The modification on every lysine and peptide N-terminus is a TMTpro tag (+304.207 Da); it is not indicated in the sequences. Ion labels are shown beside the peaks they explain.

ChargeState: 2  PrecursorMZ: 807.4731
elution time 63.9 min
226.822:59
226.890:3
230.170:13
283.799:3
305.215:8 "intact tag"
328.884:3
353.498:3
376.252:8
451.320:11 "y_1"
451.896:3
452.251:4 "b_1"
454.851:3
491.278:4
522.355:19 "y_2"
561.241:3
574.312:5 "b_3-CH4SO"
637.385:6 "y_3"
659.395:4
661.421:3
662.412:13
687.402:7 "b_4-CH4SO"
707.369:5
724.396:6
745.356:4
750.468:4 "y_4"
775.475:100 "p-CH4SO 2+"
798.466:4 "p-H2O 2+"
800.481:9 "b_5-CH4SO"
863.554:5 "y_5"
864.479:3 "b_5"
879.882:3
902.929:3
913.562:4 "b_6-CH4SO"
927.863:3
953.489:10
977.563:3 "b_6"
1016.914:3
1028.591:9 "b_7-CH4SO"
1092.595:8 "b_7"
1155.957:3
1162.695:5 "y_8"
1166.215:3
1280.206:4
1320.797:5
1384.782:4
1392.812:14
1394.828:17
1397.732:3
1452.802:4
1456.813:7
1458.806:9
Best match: M[Oxidation]GEIIIDAK
Match confidence: 99%
Also possible: none in contention
Theoretical neutral mass: 1612.9355 Da
Share of listed intensity explained: 48%

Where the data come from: The sample was digested using trypsin. Spectrometer: Orbitrap Fusion Lumos.